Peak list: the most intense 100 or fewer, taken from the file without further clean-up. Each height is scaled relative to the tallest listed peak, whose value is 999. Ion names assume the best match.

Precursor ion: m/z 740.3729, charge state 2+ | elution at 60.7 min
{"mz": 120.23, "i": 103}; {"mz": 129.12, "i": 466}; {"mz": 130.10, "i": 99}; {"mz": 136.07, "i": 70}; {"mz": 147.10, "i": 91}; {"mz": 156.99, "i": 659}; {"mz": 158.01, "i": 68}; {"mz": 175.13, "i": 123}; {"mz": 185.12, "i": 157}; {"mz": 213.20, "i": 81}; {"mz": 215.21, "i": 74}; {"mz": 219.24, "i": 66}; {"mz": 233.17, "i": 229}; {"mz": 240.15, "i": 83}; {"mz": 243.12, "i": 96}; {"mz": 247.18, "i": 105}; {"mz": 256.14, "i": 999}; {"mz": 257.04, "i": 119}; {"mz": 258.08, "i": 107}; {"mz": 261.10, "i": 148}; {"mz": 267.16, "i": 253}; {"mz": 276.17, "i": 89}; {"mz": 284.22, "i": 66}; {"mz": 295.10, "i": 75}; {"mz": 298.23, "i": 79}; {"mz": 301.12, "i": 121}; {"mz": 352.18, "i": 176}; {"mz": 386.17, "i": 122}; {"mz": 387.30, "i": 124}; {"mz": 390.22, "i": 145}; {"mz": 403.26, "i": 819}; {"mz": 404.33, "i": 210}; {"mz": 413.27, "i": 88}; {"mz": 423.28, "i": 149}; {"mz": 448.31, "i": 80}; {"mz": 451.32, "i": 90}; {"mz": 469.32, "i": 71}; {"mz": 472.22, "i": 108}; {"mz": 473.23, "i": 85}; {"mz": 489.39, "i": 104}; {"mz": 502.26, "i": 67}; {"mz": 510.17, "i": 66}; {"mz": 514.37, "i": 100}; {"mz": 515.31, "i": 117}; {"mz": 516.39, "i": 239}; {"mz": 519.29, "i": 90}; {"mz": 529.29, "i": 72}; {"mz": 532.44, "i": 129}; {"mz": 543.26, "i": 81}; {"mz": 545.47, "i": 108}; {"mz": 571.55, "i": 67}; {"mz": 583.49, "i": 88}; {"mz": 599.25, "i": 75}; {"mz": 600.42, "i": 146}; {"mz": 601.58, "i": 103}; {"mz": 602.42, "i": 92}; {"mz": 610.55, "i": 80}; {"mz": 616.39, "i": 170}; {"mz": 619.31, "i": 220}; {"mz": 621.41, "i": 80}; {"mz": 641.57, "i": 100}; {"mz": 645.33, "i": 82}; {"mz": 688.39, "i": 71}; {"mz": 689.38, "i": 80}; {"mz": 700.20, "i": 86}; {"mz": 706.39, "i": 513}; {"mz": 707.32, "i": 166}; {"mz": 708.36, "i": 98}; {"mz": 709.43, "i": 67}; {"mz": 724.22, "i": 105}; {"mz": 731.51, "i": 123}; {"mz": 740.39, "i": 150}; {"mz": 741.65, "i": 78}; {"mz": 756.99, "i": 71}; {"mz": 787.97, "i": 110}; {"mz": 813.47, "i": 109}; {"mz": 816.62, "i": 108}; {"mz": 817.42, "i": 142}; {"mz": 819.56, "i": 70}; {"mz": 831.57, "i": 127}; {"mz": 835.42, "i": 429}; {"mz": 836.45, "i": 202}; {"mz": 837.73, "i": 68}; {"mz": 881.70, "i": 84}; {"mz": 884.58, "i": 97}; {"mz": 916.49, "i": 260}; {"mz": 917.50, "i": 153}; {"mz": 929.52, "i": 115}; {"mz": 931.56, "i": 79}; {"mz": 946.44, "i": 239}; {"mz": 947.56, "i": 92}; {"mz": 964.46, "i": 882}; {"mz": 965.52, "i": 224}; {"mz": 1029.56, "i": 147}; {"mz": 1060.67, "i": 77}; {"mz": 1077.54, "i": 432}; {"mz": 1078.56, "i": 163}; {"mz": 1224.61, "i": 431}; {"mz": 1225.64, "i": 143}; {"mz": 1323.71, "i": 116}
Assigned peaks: imm(F) = 120.23, a1 = 129.12, y1 = 147.10, b1 = 156.99, b2 = 256.14, y2 = 276.17, b3 = 403.26, y4-17 = 515.31, b4 = 516.39, y4 = 532.44, y5 = 619.31, b5 = 645.33, y6-18 = 688.39, y6-17 = 689.38, y6 = 706.39, y6 isotope = 707.32, p-18^2 = 731.51, y7-18 = 817.42, y7 = 835.42, y7 isotope = 836.45, b8-17 = 931.56, y8-18 = 946.44, y8-18 isotope = 947.56, y8 = 964.46, y8 isotope = 965.52, y9 = 1077.54, y9 isotope = 1078.56, y10 = 1224.61, y10 isotope = 1225.64, y11 = 1323.71
Candidates:
  [Carbamyl]-IVFLEESSQQEK	high
Elemental formula: C64H102N16O24
Monoisotopic mass: 1478.7253 Da
Backbone bonds with an ion: 10 of 11
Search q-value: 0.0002

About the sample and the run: Sample origin: Mus musculus. The protease used was trypsin. Instrument: Orbitrap Fusion ETD (fragmentation by HCD). MS2 resolution: low (0.5 m/z tolerance).